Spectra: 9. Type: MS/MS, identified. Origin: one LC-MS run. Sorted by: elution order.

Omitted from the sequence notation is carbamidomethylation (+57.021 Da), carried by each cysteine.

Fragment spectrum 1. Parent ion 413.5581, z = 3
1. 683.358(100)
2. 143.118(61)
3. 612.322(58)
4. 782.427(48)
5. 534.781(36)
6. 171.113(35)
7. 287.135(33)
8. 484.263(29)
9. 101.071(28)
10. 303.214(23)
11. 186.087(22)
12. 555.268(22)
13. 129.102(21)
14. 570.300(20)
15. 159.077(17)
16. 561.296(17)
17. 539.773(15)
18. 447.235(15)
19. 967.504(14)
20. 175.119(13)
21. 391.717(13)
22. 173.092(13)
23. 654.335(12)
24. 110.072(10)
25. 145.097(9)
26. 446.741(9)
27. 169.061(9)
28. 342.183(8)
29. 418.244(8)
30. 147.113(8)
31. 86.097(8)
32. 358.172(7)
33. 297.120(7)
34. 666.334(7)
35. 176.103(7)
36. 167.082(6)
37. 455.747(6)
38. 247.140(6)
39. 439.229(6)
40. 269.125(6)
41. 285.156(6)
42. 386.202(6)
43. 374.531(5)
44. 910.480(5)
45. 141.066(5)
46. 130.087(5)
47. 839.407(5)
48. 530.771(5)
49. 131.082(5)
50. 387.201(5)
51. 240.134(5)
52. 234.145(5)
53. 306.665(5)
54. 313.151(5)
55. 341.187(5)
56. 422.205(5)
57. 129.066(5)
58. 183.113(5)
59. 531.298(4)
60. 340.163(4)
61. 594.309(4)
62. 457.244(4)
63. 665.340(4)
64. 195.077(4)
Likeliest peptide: VATGQVAGHDRK (0.99)
Modified residues: none
Calculated mass: 1237.6527 Da
Intensity explained: 78%
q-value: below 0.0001
From protein: EML1_2 (MEDL_64875, A0A8S3VAL6)
Residues: 13-24
Stretches of unproven order: G8-H9
Labelled peaks:
101.071  immonium Q
110.072  immonium H
129.066  int AG
129.102  y1-H2O
130.087  y1-NH3
131.082  int TG-CO
141.066  int TG-H2O
143.118  a2
145.097  int AT-CO
147.113  y1
159.077  int TG
171.113  b2
173.092  int AT
186.087  int GQ
269.125  int TGQ-H2O
285.156  int GQV
287.135  int TGQ
303.214  y2
306.665  y5++
342.183  y6++
358.172  int ATGQ
386.202  int TGQV
391.717  y7++
418.244  y3
439.229  b5-H2O
446.741  y8-H2O++
447.235  y8-NH3++
455.747  y8++
457.244  b5
534.781  y10++
561.296  y11-H2O++
570.300  y11++
594.309  y5-H2O
612.322  y5
666.334  y6-NH3
683.358  y6
782.427  y7
910.480  y8
967.504  y9

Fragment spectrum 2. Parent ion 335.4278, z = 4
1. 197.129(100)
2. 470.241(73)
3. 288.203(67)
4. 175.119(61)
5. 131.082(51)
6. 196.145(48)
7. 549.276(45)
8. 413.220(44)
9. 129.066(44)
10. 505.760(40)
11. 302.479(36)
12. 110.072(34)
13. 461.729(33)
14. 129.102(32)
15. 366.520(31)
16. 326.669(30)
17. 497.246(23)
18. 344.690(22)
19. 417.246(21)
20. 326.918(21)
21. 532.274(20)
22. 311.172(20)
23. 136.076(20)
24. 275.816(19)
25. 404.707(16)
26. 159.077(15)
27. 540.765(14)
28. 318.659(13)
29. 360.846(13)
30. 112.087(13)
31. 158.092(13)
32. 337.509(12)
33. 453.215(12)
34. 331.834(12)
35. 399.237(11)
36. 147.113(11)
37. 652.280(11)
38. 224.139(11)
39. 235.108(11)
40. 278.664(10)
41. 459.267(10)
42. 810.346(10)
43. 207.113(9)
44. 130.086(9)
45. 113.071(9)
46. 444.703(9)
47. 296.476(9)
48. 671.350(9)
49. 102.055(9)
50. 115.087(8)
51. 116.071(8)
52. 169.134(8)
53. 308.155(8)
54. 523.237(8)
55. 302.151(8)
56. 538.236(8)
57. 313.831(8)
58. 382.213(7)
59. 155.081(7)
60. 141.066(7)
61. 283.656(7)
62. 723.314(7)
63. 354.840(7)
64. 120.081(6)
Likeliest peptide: QISANHRDEIR (0.99)
Modified residues: none
Calculated mass: 1337.6800 Da
Intensity explained: 59%
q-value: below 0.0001
From protein: ABCG8 (MEDL_32609, A0A8S3SLC7)
Residues: 877-887
Stretches of unproven order: Q1-I2
Labelled peaks:
102.055  immonium E
110.072  immonium H
112.087  immonium R-NH3
131.082  int SA-CO
141.066  int SA-H2O
158.092  y1-NH3
159.077  int SA
175.119  y1
224.139  b2-H2O
275.816  y6+++
288.203  y2
308.155  b8+++
311.172  b3-H2O
313.831  y7+++
337.509  y8+++
344.690  y5++
366.520  y9+++
382.213  b4-H2O
399.237  y3-H2O
404.707  y6-NH3++
413.220  y6++
417.246  y3
453.215  b8-NH3++
461.729  b8++
470.241  y7++
497.246  y8-NH3++
505.760  y8++
523.237  int NHRD
532.274  y4
538.236  int HRDE
540.765  y9-NH3++
549.276  y9++
671.350  y5-NH3

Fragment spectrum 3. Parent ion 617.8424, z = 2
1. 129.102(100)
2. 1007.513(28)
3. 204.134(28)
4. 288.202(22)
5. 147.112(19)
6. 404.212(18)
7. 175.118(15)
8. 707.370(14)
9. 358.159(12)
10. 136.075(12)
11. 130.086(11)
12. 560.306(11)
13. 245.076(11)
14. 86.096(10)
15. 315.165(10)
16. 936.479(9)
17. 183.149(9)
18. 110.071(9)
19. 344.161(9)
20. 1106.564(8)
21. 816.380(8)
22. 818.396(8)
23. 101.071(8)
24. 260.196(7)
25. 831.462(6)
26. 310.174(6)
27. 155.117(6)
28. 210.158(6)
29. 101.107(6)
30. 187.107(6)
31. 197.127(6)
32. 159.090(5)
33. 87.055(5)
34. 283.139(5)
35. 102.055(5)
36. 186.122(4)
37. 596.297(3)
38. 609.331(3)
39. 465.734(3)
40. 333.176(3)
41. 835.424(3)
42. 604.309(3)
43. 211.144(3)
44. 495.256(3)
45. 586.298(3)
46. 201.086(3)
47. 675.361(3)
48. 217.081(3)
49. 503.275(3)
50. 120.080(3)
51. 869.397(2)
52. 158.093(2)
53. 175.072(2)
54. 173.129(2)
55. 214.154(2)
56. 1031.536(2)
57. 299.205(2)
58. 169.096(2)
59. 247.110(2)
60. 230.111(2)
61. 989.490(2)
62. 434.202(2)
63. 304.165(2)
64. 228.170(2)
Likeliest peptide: KVATQFGVAEGK (0.99)
Modified residues: none
Calculated mass: 1233.6717 Da
Intensity explained: 64%
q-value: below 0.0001
Stretches of unproven order: none
Labelled peaks:
101.071  immonium Q
101.107  a1
102.055  immonium E
120.080  immonium F
129.102  y1-H2O
130.086  y1-NH3
147.112  y1
186.122  y2-H2O
187.107  y2-NH3
201.086  int AE
204.134  y2
210.158  b2-H2O
211.144  b2-NH3
228.170  b2
230.111  int TQ
299.205  b3
304.165  int FGV
315.165  y3-H2O
333.176  y3
404.212  y4
434.202  int TQFG
495.256  y10-H2O++
503.275  y5
560.306  y6
609.331  parent-NH3++
707.370  y7
818.396  y8-NH3
831.462  b8
835.424  y8
936.479  y9
989.490  y10-H2O
1007.513  y10
1031.536  b10
1106.564  y11

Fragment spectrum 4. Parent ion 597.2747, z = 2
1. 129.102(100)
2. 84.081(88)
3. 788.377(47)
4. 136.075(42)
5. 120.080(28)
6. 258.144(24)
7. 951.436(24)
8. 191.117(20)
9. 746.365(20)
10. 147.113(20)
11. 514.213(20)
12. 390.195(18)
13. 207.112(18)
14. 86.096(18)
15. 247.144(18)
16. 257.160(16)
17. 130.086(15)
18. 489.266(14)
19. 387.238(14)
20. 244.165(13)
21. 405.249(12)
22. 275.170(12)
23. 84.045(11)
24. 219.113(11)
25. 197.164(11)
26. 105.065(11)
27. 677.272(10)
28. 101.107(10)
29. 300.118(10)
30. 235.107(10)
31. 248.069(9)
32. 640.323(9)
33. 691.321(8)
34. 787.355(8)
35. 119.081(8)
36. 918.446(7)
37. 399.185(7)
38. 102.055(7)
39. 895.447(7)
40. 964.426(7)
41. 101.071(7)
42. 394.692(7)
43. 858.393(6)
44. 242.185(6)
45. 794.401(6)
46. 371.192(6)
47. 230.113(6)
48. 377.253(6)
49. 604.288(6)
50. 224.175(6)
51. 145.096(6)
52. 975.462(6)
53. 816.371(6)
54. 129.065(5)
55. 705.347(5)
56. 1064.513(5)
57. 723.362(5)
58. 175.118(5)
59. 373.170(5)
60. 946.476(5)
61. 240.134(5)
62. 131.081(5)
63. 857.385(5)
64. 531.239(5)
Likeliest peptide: YATAM(+15.99)YSAATK (0.90)
Modified residues: oxidation on M5
Calculated mass: 1192.5434 Da
Intensity explained: 38%
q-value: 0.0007
From protein: Oligomycin sensitivity conferral protein (MEDL_12134, A0A8S3QNZ0)
Residues: 36-46
Stretches of unproven order: Y1-A2, Y6-T10
Labelled peaks:
84.081  immonium K-NH3
101.107  immonium K
129.102  y1-H2O
130.086  y1-NH3
136.075  immonium Y
147.113  y1
207.112  a2
235.107  b2
640.323  y6
723.362  y7-CH4SO
787.355  y7
794.401  y8-CH4SO
858.393  y8
895.447  y9-CH4SO

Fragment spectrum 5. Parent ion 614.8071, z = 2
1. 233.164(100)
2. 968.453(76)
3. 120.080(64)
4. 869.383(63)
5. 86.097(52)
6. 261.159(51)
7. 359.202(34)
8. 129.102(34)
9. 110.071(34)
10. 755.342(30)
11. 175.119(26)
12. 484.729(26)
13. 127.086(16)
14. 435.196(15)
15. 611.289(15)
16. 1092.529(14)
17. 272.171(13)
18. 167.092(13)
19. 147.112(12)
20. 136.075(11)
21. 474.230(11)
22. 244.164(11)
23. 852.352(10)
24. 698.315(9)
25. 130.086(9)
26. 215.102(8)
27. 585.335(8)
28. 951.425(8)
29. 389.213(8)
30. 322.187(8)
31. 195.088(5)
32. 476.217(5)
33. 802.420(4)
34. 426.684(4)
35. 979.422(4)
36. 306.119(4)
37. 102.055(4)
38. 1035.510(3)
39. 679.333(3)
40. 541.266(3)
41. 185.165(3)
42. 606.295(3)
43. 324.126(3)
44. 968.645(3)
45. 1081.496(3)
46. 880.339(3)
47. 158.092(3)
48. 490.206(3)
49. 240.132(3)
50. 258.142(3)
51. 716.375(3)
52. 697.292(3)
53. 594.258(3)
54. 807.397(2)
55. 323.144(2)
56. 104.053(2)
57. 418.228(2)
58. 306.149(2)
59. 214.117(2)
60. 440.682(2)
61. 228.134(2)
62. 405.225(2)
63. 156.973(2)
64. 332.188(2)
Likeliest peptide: FIVNGSHDSPR (0.99)
Modified residues: none
Calculated mass: 1227.5996 Da
Intensity explained: 74%
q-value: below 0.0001
From protein: Eukaryotic translation initiation factor 5 (MEDL_11671, A0A8S3QMP5)
Residues: 78-88
Stretches of unproven order: none
Labelled peaks:
86.097  immonium L/I
110.071  immonium H
120.080  immonium F
158.092  y1-NH3
175.119  y1
214.117  int VN
233.164  a2
261.159  b2
272.171  y2
306.149  y5++
359.202  y3
426.684  y8-NH3++
435.196  y8++
474.230  y4
476.217  y9-NH3++
484.729  y9++
541.266  y10++
594.258  y5-NH3
606.295  parent-NH3++
611.289  y5
698.315  y6
755.342  y7
852.352  y8-NH3
869.383  y8
951.425  y9-NH3
968.453  y9

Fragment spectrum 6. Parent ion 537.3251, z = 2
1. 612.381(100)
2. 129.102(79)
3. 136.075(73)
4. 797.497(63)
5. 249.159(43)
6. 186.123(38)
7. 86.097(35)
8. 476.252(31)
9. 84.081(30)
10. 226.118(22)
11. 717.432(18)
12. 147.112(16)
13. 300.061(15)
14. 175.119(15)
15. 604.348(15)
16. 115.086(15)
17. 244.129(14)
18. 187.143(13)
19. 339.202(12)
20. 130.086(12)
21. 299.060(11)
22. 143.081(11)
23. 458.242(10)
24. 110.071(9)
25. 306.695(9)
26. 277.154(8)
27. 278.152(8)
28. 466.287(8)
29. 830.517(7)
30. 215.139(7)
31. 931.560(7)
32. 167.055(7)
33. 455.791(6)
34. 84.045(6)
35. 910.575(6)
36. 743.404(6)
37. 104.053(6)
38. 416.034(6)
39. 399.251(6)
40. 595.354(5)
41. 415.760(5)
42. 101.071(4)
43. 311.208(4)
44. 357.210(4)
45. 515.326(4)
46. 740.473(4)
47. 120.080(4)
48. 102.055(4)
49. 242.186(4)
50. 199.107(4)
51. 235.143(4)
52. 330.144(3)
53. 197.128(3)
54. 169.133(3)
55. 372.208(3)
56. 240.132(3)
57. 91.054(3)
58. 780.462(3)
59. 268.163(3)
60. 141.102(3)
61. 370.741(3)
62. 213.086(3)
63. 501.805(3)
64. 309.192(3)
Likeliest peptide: AATLLKPTMK (0.99)
Modified residues: none
Calculated mass: 1072.6315 Da
Intensity explained: 41%
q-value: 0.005
From protein: Peroxisomal bifunctional enzyme (MEDL_8554, A0A8S3QAR5)
Residues: 358-367
Stretches of unproven order: P7-T8
Labelled peaks:
84.081  immonium K-NH3
86.097  immonium L/I
104.053  immonium M
115.086  a2
129.102  y1-H2O
130.086  y1-NH3
143.081  b2
147.112  y1
226.118  b3-H2O
244.129  b3
278.152  y2
339.202  b4-H2O
357.210  b4
415.760  y7++
458.242  y4-H2O
466.287  y8++
476.252  y4
501.805  y9++
604.348  y5
717.432  y6
830.517  y7
931.560  y8

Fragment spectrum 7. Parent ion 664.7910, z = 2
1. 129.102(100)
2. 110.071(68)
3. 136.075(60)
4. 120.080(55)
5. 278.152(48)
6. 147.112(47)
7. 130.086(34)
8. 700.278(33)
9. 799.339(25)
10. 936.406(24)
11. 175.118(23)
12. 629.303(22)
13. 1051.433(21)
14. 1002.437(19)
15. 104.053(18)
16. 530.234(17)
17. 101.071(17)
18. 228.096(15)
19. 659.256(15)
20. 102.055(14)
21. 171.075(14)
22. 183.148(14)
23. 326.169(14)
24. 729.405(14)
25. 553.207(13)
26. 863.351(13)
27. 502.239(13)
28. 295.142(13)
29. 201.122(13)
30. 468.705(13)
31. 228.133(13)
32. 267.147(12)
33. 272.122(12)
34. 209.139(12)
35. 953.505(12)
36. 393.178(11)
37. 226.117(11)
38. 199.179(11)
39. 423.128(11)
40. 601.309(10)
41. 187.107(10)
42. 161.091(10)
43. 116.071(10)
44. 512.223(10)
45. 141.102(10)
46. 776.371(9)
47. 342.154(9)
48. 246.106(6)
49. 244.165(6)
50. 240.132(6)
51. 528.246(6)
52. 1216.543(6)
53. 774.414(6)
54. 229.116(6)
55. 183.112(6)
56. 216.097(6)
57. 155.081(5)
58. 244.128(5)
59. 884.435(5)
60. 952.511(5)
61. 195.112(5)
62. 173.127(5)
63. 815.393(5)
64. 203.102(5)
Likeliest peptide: TSGFHVFCDMK (0.99)
Modified residues: only the fixed ones
Calculated mass: 1327.5689 Da
Intensity explained: 60%
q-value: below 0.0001
Stretches of unproven order: T1-G3
Labelled peaks:
104.053  immonium M
110.071  immonium H
120.080  immonium F
129.102  y1-H2O
130.086  y1-NH3
147.112  y1
161.091  a2
171.075  b2-H2O
228.096  b3-H2O
246.106  b3
278.152  y2
342.154  int GFH
393.178  b4
468.705  b8++
502.239  a5
512.223  b5-H2O
530.234  b5
553.207  y4
601.309  a6
629.303  b6
700.278  y5
776.371  b7
799.339  y6
936.406  b8
1051.433  b9

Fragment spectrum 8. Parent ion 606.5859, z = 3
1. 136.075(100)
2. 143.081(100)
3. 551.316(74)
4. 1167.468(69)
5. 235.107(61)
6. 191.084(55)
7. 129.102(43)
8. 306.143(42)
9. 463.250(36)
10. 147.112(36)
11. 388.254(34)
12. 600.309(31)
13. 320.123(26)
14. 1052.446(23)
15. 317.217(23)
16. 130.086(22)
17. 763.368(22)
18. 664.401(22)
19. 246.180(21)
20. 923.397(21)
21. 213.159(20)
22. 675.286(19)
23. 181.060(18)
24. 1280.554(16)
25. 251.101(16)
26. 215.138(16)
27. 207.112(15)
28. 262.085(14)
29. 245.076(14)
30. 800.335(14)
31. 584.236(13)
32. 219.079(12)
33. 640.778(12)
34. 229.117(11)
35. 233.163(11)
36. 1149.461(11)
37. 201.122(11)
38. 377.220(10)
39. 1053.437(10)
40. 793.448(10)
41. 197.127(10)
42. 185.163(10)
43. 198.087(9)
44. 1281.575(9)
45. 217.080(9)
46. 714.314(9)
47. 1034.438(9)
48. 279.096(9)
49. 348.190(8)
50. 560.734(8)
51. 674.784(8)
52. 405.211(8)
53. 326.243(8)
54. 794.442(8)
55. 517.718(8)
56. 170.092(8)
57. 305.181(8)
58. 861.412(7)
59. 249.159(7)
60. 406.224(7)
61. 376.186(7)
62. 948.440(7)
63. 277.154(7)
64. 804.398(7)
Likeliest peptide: SMGDFLDECYHGTSAK (0.99)
Modified residues: only the fixed ones
Calculated mass: 1816.7396 Da
Intensity explained: 49%
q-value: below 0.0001
From protein: Uncharacterized protein (MEDL_56163, A0A8S3UCR0)
Residues: 747-762
Stretches of unproven order: S1-M2, G3-D4, S14-A15
Labelled peaks:
129.102  y1-H2O
130.086  y1-NH3
136.075  immonium Y
147.112  y1
191.084  a2
201.122  y2-NH3
217.080  int DE-CO
219.079  b2
229.117  int LD
245.076  int DE
305.181  y3
320.123  int GDF
376.186  int DFL
406.224  y4
463.250  y5
517.718  y9-H2O++
584.236  y10++
600.309  y6
640.778  y11++
714.314  y12++
763.368  y7
800.335  y14++
923.397  y8
1034.438  y9-H2O
1052.446  y9
1149.461  y10-H2O
1167.468  y10
1280.554  y11

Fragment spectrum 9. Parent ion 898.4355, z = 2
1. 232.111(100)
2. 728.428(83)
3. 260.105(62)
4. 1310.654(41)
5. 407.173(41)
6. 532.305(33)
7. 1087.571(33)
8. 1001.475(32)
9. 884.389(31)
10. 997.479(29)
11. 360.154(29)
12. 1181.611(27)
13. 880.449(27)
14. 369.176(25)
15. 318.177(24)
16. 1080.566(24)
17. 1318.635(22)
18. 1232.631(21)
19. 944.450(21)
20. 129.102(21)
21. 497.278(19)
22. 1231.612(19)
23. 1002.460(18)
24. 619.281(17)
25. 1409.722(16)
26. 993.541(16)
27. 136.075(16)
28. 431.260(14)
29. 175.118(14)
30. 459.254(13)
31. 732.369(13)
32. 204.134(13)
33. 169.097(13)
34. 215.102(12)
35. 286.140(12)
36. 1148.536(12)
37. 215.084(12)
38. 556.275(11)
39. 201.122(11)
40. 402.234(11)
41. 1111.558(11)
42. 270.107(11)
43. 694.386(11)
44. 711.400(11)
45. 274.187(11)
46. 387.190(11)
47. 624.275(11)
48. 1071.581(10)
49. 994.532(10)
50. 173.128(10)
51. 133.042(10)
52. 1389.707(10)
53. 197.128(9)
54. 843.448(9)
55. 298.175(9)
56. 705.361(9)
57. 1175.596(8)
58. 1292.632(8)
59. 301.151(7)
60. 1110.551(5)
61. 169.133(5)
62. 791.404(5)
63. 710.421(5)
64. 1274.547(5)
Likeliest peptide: CVFASGSPFDPVTINGK (0.99)
Modified residues: only the fixed ones
Calculated mass: 1794.8611 Da
Intensity explained: 44%
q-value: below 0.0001
From protein: E1.1.1.40 (MEDL_27420, A0A8S3RWZ8)
Residues: 181-197
Stretches of unproven order: C1-V2, A4-S5, G6-S7, P8-F9, P11-V12, G16-K17
Labelled peaks:
129.102  y1-H2O
133.042  a1
204.134  y2
232.111  a2
260.105  b2
298.175  int PVT
301.151  y3-NH3
318.177  y3
360.154  int PFD
407.173  b3
431.260  y4
532.305  y5
556.275  int PFDPV
710.421  y7-H2O
711.400  y7-NH3
728.428  y7
843.448  y8
1087.571  y10
1231.612  y12
1389.707  y14

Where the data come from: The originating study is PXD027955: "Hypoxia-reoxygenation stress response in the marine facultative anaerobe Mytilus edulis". Sample source (organism): Mytilus edulis. Sample conditions: material: digestive gland mitochondria; extract: phosphoprotein enrichment; treatment: hypoxia-reoxygenation (10 min anoxia, 15 min reoxygenation). Digestion: trypsin. Instrument used: Q Exactive.